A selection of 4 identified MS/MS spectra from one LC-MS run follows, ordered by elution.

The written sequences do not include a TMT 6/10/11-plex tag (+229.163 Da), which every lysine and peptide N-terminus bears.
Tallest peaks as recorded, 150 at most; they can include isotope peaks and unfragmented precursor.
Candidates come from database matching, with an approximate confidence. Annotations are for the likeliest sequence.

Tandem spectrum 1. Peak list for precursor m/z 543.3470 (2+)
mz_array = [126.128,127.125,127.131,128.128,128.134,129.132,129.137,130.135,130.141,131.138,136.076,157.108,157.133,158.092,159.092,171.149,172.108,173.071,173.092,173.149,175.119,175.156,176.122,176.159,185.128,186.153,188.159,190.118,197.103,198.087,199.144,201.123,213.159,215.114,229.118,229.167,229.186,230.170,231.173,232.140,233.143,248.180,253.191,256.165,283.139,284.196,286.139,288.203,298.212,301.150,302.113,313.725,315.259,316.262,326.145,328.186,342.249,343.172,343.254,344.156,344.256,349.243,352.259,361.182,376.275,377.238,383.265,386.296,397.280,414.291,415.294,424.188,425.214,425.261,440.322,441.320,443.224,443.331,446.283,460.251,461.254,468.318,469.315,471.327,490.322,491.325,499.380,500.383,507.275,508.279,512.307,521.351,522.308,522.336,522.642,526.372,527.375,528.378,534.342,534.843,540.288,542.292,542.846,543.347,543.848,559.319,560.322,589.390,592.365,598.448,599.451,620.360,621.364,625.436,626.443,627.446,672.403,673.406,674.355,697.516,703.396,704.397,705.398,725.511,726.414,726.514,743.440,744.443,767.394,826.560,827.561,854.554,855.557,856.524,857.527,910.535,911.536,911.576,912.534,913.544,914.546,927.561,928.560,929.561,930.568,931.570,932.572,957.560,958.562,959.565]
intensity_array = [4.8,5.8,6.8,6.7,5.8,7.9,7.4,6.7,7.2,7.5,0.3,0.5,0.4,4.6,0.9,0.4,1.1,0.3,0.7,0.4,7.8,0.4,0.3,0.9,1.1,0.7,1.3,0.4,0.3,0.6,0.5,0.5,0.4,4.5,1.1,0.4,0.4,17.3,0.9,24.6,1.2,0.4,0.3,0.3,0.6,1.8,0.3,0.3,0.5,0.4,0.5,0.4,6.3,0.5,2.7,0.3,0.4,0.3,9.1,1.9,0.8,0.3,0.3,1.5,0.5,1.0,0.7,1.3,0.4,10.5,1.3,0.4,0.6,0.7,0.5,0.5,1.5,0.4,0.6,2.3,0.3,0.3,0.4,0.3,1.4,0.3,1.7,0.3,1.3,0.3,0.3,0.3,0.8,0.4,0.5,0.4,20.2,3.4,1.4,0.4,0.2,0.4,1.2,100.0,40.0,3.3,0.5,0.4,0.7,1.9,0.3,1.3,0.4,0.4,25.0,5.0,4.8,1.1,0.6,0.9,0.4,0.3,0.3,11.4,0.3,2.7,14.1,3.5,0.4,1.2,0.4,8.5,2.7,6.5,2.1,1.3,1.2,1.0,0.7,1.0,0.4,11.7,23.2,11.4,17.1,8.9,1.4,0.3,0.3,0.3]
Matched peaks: precursor++ (543.347); precursor++ M+1 (543.848); b4 (626.443); y2 (232.140); b3 (527.375); cleaved tag (230.170); y7 (743.440); b5 (725.511); b2 (414.291); b1 (343.254); b6 (854.554); reporter (129.132); y1 (175.119); reporter (131.138); reporter (129.137); reporter (130.141); reporter (127.131); reporter (130.135); reporter (128.128); a1 (315.259); reporter (128.134); reporter (127.125); b4 M+1 (627.446); y6 (672.403); reporter (126.128); y1-NH3 (158.092); y2-NH3 (215.114); y7 M+1 (744.443); b3 M+1 (528.378); y5 (559.319); b6 M+1 (855.557); b5 M+1 (726.514); y4 (460.251); a4 (598.448); y3-NH3 (344.156); internal ALV (284.196); a3 (499.380); y4-NH3 (443.224); y3 (361.182); precursor-H2O++ (534.342); a2 (386.296); b2 M+1 (415.294); y2 M+1 (233.143); a6 (826.560); internal VE (229.118); y6 M+1 (673.406); internal AL (185.128); b7 (911.576); cleaved tag M+1 (231.173); a5 (697.516); b1 M+1 (344.256); internal ALVV (383.265); y5 M+1 (560.322); internal VV (199.144); a1 M+1 (316.262); y1-H2O (157.108); internal VE-CO (201.123); internal LV (213.159); precursor-H2O++ M+1 (534.843); internal AL-CO (157.133); internal VV-CO (171.149); a6 M+1 (827.561); y1 M+1 (176.122); internal VEG (286.139); a3 M+1 (500.383); a4 M+1 (599.451); y4 M+1 (461.254); internal VVE (328.186); y7-NH3 (726.414); y3-H2O (343.172)
Candidates:
1. LALVVEGR (confidence 0.99)
Mods: only the fixed ones
Chemical formula: C46[13C]4H89N12[15N]O13
Monoisotopic mass: 1084.6807 Da
Share of listed intensity explained: 78%
Order not fixed by the main ion series: none

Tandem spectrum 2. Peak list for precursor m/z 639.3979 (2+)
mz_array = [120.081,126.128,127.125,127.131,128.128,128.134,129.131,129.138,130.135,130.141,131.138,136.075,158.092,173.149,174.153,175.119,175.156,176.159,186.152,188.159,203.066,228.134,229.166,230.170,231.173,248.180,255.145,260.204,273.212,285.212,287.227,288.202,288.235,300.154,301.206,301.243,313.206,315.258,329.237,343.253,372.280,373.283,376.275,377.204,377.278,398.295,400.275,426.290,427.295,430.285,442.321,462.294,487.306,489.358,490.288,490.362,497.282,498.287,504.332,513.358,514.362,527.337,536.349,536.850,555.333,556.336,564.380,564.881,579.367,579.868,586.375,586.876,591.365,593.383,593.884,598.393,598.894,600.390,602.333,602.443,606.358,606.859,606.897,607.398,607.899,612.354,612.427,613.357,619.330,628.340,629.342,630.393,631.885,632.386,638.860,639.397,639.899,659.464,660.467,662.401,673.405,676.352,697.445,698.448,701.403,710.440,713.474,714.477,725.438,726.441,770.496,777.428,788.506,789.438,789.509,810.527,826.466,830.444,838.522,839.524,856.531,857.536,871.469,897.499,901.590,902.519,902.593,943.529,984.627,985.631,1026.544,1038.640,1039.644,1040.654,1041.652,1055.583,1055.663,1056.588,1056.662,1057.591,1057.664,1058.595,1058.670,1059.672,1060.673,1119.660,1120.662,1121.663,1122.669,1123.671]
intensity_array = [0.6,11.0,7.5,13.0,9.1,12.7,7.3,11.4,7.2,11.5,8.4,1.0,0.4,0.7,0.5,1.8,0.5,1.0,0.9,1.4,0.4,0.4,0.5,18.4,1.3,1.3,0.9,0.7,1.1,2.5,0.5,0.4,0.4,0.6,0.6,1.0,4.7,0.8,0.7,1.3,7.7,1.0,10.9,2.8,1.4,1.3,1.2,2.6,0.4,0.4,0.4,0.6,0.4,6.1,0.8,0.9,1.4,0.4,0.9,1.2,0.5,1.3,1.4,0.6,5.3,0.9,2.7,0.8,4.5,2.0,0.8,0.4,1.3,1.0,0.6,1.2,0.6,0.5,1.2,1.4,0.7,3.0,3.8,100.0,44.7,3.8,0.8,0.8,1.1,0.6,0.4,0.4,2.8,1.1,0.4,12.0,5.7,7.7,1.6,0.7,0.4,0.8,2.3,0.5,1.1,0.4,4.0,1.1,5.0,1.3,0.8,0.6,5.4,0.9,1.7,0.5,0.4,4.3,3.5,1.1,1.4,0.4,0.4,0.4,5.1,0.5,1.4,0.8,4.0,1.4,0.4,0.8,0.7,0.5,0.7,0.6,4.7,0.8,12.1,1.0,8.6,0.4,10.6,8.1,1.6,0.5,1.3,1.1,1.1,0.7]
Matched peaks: precursor-CH4SO++ (607.398); precursor-CH4SO++ M+1 (607.899); cleaved tag (230.170); reporter (127.131); reporter (128.134); precursor++ (639.397); reporter (130.141); reporter (129.138); reporter (126.128); y1 (376.275); reporter (128.128); reporter (131.138); y4 (659.464); reporter (127.125); reporter (129.131); reporter (130.135); y2 (489.358); precursor++ M+1 (639.899); y5 (788.506); b3-CH4SO (555.333); y6 (901.590); b5-CH4SO (725.438); b4-CH4SO (612.354); b6-CH4SO (838.522); b1 (377.204); b2-CH4SO (426.290); y5 M+1 (789.509); y4 M+1 (660.467); y3 (602.443); y6 M+1 (902.593); y1 M+1 (377.278); b5-CH4SO M+1 (726.441); cleaved tag M+1 (231.173); b6-CH4SO M+1 (839.524); b3 (619.330); y2 M+1 (490.362); b5 (789.438); b3-CH4SO M+1 (556.336); y5-H2O (770.496); b4-CH4SO M+1 (613.357); b4 (676.352); b2 (490.288); a2 (462.294); b6 (902.519); precursor-H2O++ (630.393); b2-CH4SO M+1 (427.295)
Candidates:
1. M(+15.99)IEGILK (confidence 0.90)
Mods: oxidation on M1
Chemical formula: C52[13C]8H106N10[15N]2O15S
Monoisotopic mass: 1276.7830 Da
Share of listed intensity explained: 69%
Order not fixed by the main ion series: none

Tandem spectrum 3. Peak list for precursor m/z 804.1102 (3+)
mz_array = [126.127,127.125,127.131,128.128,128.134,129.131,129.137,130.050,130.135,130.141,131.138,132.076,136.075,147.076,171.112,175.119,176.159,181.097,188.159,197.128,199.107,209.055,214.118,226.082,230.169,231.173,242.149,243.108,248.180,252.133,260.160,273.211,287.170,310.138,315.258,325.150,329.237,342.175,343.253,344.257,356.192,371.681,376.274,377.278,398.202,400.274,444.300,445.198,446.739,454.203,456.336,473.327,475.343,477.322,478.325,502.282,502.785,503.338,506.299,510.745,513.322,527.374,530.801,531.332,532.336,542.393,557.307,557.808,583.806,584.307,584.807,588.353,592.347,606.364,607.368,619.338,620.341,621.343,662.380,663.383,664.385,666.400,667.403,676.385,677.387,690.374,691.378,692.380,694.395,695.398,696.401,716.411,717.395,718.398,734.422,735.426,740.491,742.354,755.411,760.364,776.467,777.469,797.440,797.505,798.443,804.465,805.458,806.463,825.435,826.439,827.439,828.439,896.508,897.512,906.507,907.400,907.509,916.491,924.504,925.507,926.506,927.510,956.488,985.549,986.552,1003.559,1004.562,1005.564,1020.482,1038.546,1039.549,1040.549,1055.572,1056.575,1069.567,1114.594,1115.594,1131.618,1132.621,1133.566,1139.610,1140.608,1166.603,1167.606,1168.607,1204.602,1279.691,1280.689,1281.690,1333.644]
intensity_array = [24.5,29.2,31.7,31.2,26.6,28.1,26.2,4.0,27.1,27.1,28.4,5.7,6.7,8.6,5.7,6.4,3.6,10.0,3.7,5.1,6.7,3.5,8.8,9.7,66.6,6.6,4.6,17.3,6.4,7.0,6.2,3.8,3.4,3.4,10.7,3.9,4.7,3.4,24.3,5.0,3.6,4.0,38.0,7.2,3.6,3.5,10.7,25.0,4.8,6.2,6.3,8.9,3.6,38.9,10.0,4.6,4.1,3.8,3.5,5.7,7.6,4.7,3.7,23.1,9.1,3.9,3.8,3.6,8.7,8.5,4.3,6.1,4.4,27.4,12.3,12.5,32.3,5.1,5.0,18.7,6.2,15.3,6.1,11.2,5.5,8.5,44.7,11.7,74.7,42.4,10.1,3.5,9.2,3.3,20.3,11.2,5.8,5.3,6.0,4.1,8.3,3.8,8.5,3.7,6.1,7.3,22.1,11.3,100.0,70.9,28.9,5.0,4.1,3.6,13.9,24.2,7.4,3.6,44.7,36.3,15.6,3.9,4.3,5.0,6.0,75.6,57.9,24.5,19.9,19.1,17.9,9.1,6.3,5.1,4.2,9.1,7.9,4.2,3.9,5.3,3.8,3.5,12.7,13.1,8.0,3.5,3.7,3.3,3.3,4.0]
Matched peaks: b5 (825.435); y7 (1003.559); b4 (694.395); b5 M+1 (826.439); cleaved tag (230.169); y7 M+1 (1004.562); b6 (924.504); b4 M+1 (695.398); y2 (477.322); y1 (376.274); b6 M+1 (925.507); reporter (127.131); reporter (128.128); reporter (127.125); b5 M+2 (827.439); reporter (131.138); reporter (129.131); y3 (606.364); reporter (130.135); reporter (130.141); reporter (128.134); reporter (129.137); reporter (126.127); y7 M+2 (1005.564); b1 (343.253); b3 (531.332); y4 (734.422); b7 (1038.546); b7 M+1 (1039.549); internal NQ (243.108); b6 M+2 (926.506); a4 (666.400); y6 (906.507); b8 M+1 (1167.606); b8 (1166.603); y3 M+1 (607.368); b4-H2O (676.385); y4 M+1 (735.426); a1 (315.258); b2 (444.300); b4 M+2 (696.401); y2 M+1 (478.325); internal PT-H2O (181.097); y4-NH3 (717.395); y8-NH3 (1114.594); b3 M+1 (532.336); b7 M+2 (1040.549); internal VN (214.118); a5 (797.440); b8 M+2 (1168.607); y8-NH3 M+1 (1115.594); b3-H2O (513.322); y6 M+1 (907.509); y1 M+1 (377.278); internal PT (199.107); imm(Y) (136.075); cleaved tag M+1 (231.173); y3-H2O (588.353); a5 M+1 (798.443); a4 M+1 (667.403); y7-H2O M+1 (986.552); internal PT-CO (171.112); b4-H2O M+1 (677.387); b1 M+1 (344.257); y7-H2O (985.549); b5 M+3 (828.439); y7++ (502.282); internal QL (242.149); y8 (1131.618); y7++ M+1 (502.785); a6 (896.508); y8 M+1 (1132.621); b6 M+3 (927.510); y8-H2O++ (557.307); a3 (503.338); b9 (1279.691); internal QPTA (398.202); a6 M+1 (897.512); internal NQL (356.192); y8-H2O++ M+1 (557.808); y4-H2O (716.411); internal VNQ (342.175); b9 M+1 (1280.689); b9 M+2 (1281.690); y4-NH3 M+1 (718.398)
Candidates:
1. ITSYMVNQLQPTAQETK (confidence 0.90)
Mods: only the fixed ones
Chemical formula: C100[13C]8H178N24[15N]2O33S
Monoisotopic mass: 2409.2979 Da
Share of listed intensity explained: 75%
Order not fixed by the main ion series: T12-A13

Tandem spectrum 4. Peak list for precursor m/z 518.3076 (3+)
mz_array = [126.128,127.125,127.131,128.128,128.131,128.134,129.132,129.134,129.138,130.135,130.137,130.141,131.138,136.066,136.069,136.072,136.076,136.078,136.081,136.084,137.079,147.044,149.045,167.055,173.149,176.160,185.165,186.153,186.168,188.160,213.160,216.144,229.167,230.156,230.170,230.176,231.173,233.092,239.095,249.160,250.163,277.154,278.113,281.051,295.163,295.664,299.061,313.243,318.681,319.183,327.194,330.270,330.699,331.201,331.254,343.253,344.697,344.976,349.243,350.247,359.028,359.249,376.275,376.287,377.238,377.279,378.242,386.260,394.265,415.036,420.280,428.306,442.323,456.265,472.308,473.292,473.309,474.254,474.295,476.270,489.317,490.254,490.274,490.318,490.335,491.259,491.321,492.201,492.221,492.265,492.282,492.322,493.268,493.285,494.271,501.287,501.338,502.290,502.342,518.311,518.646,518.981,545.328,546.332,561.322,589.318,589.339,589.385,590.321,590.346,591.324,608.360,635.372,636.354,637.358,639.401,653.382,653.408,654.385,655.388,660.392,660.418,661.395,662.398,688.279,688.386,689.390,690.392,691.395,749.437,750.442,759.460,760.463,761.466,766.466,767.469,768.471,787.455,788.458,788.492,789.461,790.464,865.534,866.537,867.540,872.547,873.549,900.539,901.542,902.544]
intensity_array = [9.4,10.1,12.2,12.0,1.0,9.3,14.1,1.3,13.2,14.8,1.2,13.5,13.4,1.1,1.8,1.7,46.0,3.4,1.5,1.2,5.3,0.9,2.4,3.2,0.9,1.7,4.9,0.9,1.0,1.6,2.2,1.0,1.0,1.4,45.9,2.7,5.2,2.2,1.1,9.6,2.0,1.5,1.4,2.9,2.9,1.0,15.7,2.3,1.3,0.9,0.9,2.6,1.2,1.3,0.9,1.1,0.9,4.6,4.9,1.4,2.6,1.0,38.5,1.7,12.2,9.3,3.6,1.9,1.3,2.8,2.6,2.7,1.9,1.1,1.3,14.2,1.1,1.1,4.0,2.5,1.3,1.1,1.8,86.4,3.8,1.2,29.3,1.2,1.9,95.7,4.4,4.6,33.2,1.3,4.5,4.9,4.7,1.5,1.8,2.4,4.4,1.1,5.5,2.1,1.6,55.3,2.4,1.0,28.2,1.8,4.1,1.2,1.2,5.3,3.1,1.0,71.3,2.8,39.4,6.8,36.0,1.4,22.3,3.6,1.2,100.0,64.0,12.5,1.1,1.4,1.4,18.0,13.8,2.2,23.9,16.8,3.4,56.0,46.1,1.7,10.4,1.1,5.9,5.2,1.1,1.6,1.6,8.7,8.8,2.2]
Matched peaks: b4 (688.386); b2 (492.265); y2 (490.318); y3 (653.382); b4 M+1 (689.390); b5 (787.455); b3 (589.318); b5 M+1 (788.458); imm(Y) (136.076); cleaved tag (230.170); y3 M+1 (654.385); y1 (376.275); a4 (660.392); b2 M+1 (493.268); y2 M+1 (491.321); b3 M+1 (590.321); y4 (766.466); a4 M+1 (661.395); a5 (759.460); y4 M+1 (767.469); reporter (130.135); y2-NH3 (473.292); reporter (129.132); a5 M+1 (760.463); reporter (130.141); reporter (131.138); reporter (129.138); b4 M+2 (690.392); reporter (127.131); b1 (377.238); reporter (128.128); b5 M+2 (789.461); reporter (127.125); internal LY-CO (249.160); reporter (126.128); reporter (128.134); y1 M+1 (377.279); b6 M+1 (901.542); b6 (900.539); y3 M+2 (655.388); y5 (865.534); y3-NH3 (636.354); cleaved tag M+1 (231.173); y5 M+1 (866.537); internal VL-CO (185.165); a1 (349.243); b2 M+2 (494.271); b3 M+2 (591.324); y2-NH3 M+1 (474.295); b1 M+1 (378.242); a4 M+2 (662.398); y4 M+2 (768.471); y3-NH3 M+1 (637.358); precursor+++ (518.311); a5 M+2 (761.466); b6 M+2 (902.544); internal VL (213.160); internal LY-CO M+1 (250.163); a6 M+1 (873.549); a3 (561.322); a6 (872.547); internal LY (277.154); internal YN (278.113); y4-NH3 (749.437); a1 M+1 (350.247); y3-NH3++ (318.681); y2-H2O (472.308); reporter (129.134); y3-H2O (635.372); reporter (130.137); y5 M+2 (867.540); b2-H2O (474.254); b4 M+3 (691.395); b5 M+3 (790.464); reporter (128.131); y1-NH3 (359.249); internal VL-CO M+1 (186.168); y3++ (327.194); y3-NH3++ M+1 (319.183)
Candidates:
1. FDPVVLYNK (confidence 0.99)
Mods: only the fixed ones
Chemical formula: C69[13C]8H119N13[15N]2O18
Monoisotopic mass: 1551.9067 Da
Share of listed intensity explained: 89%
Order not fixed by the main ion series: none

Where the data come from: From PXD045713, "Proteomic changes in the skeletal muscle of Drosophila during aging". Sample: Drosophila melanogaster. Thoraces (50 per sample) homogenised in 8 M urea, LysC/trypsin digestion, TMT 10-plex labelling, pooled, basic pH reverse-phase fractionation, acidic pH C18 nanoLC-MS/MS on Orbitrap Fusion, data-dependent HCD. Sample details: run type: fraction series; strain: w1118; material: thorax (skeletal muscle), male; mixed conditions: age 1 week and 8 weeks; fraction: 5. Peptides were produced with trypsin as the protease. Setup: Orbitrap Fusion, HCD.